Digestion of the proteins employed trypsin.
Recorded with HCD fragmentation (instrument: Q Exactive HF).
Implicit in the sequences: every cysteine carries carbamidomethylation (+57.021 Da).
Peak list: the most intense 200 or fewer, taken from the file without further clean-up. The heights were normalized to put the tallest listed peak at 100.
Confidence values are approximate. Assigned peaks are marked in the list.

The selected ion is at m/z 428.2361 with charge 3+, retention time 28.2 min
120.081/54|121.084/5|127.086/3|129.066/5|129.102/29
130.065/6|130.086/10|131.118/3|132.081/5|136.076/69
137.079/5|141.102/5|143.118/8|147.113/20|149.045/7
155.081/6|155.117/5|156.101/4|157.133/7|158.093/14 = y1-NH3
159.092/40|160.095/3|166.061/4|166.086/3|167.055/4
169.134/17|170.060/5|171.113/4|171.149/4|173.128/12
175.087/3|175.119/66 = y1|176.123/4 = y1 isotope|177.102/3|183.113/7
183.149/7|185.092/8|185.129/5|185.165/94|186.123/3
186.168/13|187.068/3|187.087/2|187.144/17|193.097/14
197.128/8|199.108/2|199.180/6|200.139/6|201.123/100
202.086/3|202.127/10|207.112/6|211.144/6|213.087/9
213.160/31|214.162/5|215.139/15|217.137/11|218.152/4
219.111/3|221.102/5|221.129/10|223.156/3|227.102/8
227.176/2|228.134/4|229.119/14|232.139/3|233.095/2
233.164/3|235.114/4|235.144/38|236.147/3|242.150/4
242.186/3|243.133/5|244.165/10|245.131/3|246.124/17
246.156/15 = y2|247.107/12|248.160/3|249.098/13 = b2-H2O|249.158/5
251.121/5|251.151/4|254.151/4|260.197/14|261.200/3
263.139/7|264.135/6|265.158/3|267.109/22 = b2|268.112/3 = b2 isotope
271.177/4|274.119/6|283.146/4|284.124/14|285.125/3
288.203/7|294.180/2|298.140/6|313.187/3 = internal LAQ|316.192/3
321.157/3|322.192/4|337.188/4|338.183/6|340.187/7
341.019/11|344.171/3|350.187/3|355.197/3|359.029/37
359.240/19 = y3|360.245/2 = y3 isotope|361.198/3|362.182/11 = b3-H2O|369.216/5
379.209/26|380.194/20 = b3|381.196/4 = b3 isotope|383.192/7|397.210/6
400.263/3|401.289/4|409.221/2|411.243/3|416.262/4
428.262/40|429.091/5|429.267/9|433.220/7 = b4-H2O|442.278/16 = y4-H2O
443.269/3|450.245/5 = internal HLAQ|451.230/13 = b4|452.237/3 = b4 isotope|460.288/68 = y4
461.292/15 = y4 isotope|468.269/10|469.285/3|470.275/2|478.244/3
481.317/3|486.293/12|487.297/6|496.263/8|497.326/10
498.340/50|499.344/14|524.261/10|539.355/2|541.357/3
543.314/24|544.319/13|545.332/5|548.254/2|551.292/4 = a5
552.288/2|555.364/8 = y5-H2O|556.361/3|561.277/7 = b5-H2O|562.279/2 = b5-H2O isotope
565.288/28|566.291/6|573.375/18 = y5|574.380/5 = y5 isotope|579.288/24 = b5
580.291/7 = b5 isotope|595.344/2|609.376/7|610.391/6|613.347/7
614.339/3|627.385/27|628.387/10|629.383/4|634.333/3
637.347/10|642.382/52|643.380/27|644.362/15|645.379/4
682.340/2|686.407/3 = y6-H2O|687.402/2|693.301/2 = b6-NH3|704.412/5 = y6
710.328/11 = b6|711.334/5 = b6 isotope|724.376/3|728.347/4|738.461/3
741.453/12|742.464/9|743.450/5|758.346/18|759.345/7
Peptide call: EHLAQMLTIAR
Probability correct: 99%
Modifications: none; Molecular formula: C55H95N17O16S; Monoisotopic mass: 1281.6863 Da; Bonds covered: 9 of 10; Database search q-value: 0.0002; Neutral mass: 1281.686 Da; Order not shown by the fragments: E1-H2